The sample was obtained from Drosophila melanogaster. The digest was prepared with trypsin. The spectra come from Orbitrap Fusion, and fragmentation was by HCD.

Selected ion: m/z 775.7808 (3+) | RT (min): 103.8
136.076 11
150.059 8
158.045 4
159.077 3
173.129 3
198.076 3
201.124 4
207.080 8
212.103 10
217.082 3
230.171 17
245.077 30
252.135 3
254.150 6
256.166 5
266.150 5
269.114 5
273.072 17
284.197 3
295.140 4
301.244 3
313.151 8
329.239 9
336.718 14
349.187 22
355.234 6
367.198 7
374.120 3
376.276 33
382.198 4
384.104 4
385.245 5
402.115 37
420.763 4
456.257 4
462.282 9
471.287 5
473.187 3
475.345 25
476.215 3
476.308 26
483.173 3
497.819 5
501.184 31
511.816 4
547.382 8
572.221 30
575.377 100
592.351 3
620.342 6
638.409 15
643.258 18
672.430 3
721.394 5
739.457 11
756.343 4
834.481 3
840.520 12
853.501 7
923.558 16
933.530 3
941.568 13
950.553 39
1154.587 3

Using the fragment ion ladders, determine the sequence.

The precursor at m/z 775.7808, charge 3+, has a neutral mass of 2324.321 Da.

Stepping through the y ions from the C-terminus, beginning from water plus a proton (19.018):
y1 376.276: +357.258 = K(+229.16)
y2 475.345: +99.069 = V
y3 638.409: +163.064 = Y
y4 739.457: +101.048 = T
y5 853.501: +114.044 = N
y6 950.553: +97.052 = P
Remainder from the last y ion to MH+: 1374.77 = a stretch of undetermined residues

b series (read from the N-terminus; start 1.007, a proton):
b1 329.239: +328.232 = V with the terminal +229.16
b2 476.308: +147.069 = F
b3 575.377: +99.069 = V
b4 672.430: +97.053 = P
b6 840.520: +168.090 = a mass that would fit A + P
b7 941.568: +101.048 = T

Between the cleavages of b 941.568 and y 950.553, by the precursor mass: 434.21 = a stretch of undetermined residues

Result: (+229.16)-VFVP(168.090 Da)T(434.21 Da)PNTYVK(+229.16), incomplete where a mass is shown.

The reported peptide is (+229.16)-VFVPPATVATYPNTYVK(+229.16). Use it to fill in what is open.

The gap of 168.090 is PA, calculated 168.090.
The gap of 434.21 is VATY, calculated 434.217.
Calculated mass 2324.319 Da; observed 2324.321 Da.

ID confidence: confident, 99%
Labelled peaks:
| m/z | ion |
|---|---|
| 376.276 | y1 |
| 475.345 | y2 |
| 638.409 | y3 |
| 739.457 | y4 |
| 853.501 | y5 |
| 950.553 | y6 |
| 329.239 | b1 |
| 476.308 | b2 |
| 575.377 | b3 |
| 672.430 | b4 |
| 840.520 | b6 |
| 941.568 | b7 |
| 933.530 | y6-NH3 |
| 923.558 | b7-H2O |
| 301.244 | a1 |
| 547.382 | a3 |
| 173.129 | internal-TV-CO |
| 201.124 | internal-TV |
| 212.103 | internal-PN |
| 266.150 | internal-PPA |
| 295.140 | internal-PNT-H2O |
| 313.151 | internal-PNT |
| 367.198 | internal-PPAT |
| 476.215 | internal-TYPN |
| 136.076 | imm(Y) |
| 230.171 | whole tag |